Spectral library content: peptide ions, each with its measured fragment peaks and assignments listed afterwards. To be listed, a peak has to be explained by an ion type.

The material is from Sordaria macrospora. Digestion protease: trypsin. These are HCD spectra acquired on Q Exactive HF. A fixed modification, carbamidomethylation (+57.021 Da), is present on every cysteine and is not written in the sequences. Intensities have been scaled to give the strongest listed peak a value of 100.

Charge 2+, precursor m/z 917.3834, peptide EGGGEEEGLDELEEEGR
	175.120 5.8 y1
	187.072 33.3 b2
	232.141 31.7 y2
	241.083 12.5 internal EE-H2O
	244.093 31.8 b3
	259.093 14.4 internal EE
	283.104 14.4 b4-H2O
	298.102 8.5 internal GEE-H2O
	301.116 6.7 b4
	316.115 13.0 internal GEE
	361.184 9.5 y3
	412.145 38.0 b5-H2O
	490.226 28.2 y4
	541.186 8.8 b6-H2O
	619.265 36.1 y5
	732.351 30.4 y6
	861.389 33.3 y7
	976.422 54.3 y8
	1089.497 27.4 y9
	1146.530 100.0 y10
	1257.554 8.2 y11-H2O
	1275.574 40.8 y11
	1404.609 27.8 y12
Reliability: almost certain

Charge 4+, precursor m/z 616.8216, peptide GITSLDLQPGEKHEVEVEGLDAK
	171.077 17.5 internal TS-H2O
	171.113 48.4 b2
	189.087 42.1 internal TS
	201.124 85.6 y2-NH3
	218.150 100.0 y2
	229.119 53.0 internal LD
	242.150 10.7 internal LQ
	272.160 8.2 b3
	284.125 25.2 internal PGE
	286.142 9.9 internal VEG
	316.150 69.3 y3-NH3
	333.177 39.5 y3
	341.182 8.7 b4-H2O
	342.203 9.6 internal LDL
	357.178 22.0 internal DLQ
	412.219 28.8 internal PGEK
	417.198 31.7 internal TSLD
	446.264 5.7 y4
	503.286 48.3 y5
	569.293 9.6 b6-H2O
	632.324 25.7 y6
	678.321 9.7 internal PGEKHE
	682.373 7.9 b7-H2O
	731.392 27.2 y7
	818.911 27.9 y15++
	860.430 32.6 y8
	959.500 31.2 y9
	1088.554 37.6 y10
	1225.606 34.0 y11
	1636.820 7.6 y15
Reliability: almost certain

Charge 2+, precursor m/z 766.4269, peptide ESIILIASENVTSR
	173.129 2.0 internal SI-CO
	175.119 8.7 y1
	189.087 5.6 a2
	199.072 20.9 b2-H2O
	199.181 21.9 internal II-CO
	201.123 6.1 internal SI
	217.082 19.3 b2
	227.176 24.4 internal II
	262.150 5.7 y2
	296.196 5.4 internal SII-H2O
	302.171 2.3 a3
	312.156 59.1 b3-H2O
	314.208 9.0 internal SII
	330.166 48.9 b3
	340.259 6.2 internal IIL
	346.169 2.3 y3-NH3
	363.198 8.3 y3
	415.256 9.4 a4
	425.240 33.7 b4-H2O
	427.292 2.8 internal SIIL
	443.252 25.0 b4
	528.339 8.3 a5
	538.327 13.2 b5-H2O
	556.333 8.4 b5
	576.310 14.9 y5
	651.401 1.5 b6-H2O
	705.351 12.8 y6
	775.364 1.5 y7-NH3
	792.387 49.3 y7
	845.410 2.2 y8-H2O
	863.422 100.0 y8
	976.507 86.2 y9
	1089.592 70.4 y10
	1202.672 21.2 y11
Reliability: highly likely

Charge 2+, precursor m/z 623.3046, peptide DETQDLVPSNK
	86.097 3.1 immonium L/I
	101.072 3.4 immonium Q
	129.103 13.5 y1-H2O
	147.113 4.0 y1
	185.093 2.8 internal PS
	212.105 2.4 internal TQ-H2O
	217.083 24.1 a2
	230.114 11.6 internal TQ
	244.092 3.3 internal QD
	245.077 24.7 b2
	261.156 13.4 y2
	328.114 4.0 b3-H2O
	345.140 11.5 internal TQD
	348.188 11.7 y3
	357.179 4.0 internal QDL
	427.230 8.3 y4-H2O
	428.219 2.9 y4-NH3
	445.242 100.0 y4
	456.175 2.6 b4-H2O
	544.309 11.5 y5
	883.450 2.6 y8-NH3
Reliability: almost certain